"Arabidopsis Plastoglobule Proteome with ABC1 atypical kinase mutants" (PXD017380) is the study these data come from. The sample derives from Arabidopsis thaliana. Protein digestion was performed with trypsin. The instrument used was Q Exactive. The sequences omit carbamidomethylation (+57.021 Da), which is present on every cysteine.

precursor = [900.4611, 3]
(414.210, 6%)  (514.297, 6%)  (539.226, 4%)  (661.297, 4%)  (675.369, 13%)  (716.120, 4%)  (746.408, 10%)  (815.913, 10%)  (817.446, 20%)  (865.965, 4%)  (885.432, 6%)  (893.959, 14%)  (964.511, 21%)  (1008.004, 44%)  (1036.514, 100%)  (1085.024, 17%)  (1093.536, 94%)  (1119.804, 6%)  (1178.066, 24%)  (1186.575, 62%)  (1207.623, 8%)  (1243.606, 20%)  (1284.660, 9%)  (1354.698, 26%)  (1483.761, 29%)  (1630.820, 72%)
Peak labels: y7 at 675.369; y8 +A at 746.408; y9 +A at 817.446; y10 +F at 964.511; y13 +FDK at 1354.698; y14 +E at 1483.761; y15 +F at 1630.820; y15²⁺ at 815.913; y17²⁺ +GV at 893.959; y19²⁺ +PM at 1008.004; y20²⁺ +G at 1036.514; y21²⁺ +N at 1093.536; y22²⁺ +W at 1186.575; y21-NH3²⁺ at 1085.024; y22-NH3²⁺ at 1178.066
Peptide matches:
* TIIWNGPMGVFEFDKFAAGTEAVAK [firm, 99%]
Modified residues: none
Chemical formula: C126H187N29O35S
Intensity explained: 88%
Backbone bonds with an ion: 12 of 24
Order not fixed by the main ion series: T1-I3, P7-M8, G9-V10, F13-K15, G19-K25